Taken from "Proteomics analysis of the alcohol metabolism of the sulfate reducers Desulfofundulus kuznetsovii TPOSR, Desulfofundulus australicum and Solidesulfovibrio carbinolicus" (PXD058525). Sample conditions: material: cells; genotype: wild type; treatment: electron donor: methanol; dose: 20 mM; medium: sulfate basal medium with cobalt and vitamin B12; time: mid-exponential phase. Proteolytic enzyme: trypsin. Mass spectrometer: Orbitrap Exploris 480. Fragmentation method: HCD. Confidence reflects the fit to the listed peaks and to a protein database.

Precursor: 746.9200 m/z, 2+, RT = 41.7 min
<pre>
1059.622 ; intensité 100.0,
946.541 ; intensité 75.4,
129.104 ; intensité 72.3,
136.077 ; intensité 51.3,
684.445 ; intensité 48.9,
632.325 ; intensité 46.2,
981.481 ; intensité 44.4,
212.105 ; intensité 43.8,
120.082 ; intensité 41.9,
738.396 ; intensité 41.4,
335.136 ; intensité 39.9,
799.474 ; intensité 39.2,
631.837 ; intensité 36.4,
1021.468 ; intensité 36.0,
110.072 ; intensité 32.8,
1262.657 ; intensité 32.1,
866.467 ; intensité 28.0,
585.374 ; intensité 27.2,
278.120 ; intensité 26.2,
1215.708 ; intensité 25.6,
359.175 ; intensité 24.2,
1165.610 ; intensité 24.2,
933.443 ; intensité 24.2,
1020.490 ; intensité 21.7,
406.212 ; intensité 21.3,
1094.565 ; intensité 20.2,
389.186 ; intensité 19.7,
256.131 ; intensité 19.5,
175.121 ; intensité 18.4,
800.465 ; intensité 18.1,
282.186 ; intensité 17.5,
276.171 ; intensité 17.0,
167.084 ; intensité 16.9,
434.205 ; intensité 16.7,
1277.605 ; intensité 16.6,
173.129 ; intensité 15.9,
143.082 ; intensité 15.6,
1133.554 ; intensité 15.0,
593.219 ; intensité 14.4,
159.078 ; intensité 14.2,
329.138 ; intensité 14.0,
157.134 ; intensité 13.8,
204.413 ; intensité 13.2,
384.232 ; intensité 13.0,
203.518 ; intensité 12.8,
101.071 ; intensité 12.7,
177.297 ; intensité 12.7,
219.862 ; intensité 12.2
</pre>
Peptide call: YNGVLFDVPTLVR
Certainty: 99%
Theoretical neutral mass: 1491.8086 Da
Error: +11.3 ppm
From protein: PilZ domain-containing protein (C3Y92_00405, A0A4P6HFB0)
Protein positions: 45-57
Precursor neutral mass: 1491.825 Da
Fragment annotation: imm(F) = 120.082 | imm(Y) = 136.077 | y1 = 175.121 | b3 = 335.136 | a4 = 406.212 | b4 = 434.205 | y5 = 585.374 | y6 = 684.445 | prec-NH3(2+) = 738.396 | y7 = 799.474 | y8 = 946.541 | y9 = 1059.622 | y11 = 1215.708
Probably co-isolated: AASPAIDQFLTAMR (2+), giving b2 = 143.082 | y8 = 981.481 | y9 = 1094.565 | y10 = 1165.610 | y11 = 1262.657